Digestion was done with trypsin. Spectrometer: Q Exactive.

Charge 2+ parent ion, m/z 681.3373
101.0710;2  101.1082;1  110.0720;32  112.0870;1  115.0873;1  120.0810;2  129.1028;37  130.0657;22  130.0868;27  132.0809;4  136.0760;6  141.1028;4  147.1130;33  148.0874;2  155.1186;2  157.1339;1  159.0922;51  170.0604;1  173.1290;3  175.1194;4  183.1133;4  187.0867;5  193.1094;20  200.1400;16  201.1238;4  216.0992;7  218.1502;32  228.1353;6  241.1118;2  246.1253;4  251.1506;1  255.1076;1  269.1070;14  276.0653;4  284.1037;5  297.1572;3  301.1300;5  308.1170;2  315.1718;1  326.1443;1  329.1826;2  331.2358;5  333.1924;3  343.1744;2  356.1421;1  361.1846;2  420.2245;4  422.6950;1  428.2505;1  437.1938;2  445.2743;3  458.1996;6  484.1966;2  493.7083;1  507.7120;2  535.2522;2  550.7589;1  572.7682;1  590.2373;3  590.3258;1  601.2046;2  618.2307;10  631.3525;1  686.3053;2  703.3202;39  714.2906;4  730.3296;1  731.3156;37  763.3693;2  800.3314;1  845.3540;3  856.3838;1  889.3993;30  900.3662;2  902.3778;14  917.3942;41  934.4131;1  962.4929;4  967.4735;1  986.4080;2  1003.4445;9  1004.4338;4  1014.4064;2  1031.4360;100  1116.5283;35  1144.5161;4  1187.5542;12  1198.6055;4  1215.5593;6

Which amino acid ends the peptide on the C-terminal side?
Lysine, symbol K.

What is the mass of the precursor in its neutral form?
Neutral mass: 1360.660 Da; formula: (m/z − 1.00728) × 2.

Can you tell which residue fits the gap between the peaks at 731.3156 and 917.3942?
The separation is 186.0786, consistent with tryptophan (W) at residue mass 186.0793.

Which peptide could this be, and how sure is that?
GERDC[Carbamidomethyl]LWNIAK
P(correct): 99%

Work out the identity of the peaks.
imm K at 101.1082, imm R-NH3 at 112.0870, y_1-H2O at 129.1028, y_1-NH3 at 130.0868, y_1 at 147.1130, imm W at 159.0922, y_2-H2O at 200.1400, y_2-NH3 at 201.1238, y_2 at 218.1502, int(NI) at 228.1353, int(DC[Carbamidomethyl]) at 276.0653, int(WN) at 301.1300, b_3-NH3 at 326.1443, y_3 at 331.2358, b_3 at 343.1744, y_4-NH3 at 428.2505, y_4 at 445.2743, b_4 at 458.1996, b_8-NH3^2+ at 507.7120, b_9^2+ at 572.7682, a_5 at 590.2373, b_5-NH3 at 601.2046, b_5 at 618.2307, y_5 at 631.3525, a_6 at 703.3202, b_6-NH3 at 714.2906, b_6 at 731.3156, a_7 at 889.3993, b_7-NH3 at 900.3662, b_7 at 917.3942, a_8 at 1003.4445, b_8-NH3 at 1014.4064, b_8 at 1031.4360, a_9 at 1116.5283, b_9 at 1144.5161, b_10 at 1215.5593

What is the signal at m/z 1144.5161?
m/z 1144.5161 is due to b_9, that is, the first 9 residues (GERDCLWNI), charge 1+.

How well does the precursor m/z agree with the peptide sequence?
Calculated m/z 681.3352 implies an error of +3.1 ppm.

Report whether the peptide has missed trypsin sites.
1: after R3.

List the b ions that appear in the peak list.
b3, b4, b5, b6, b7, b8, b9 and b10.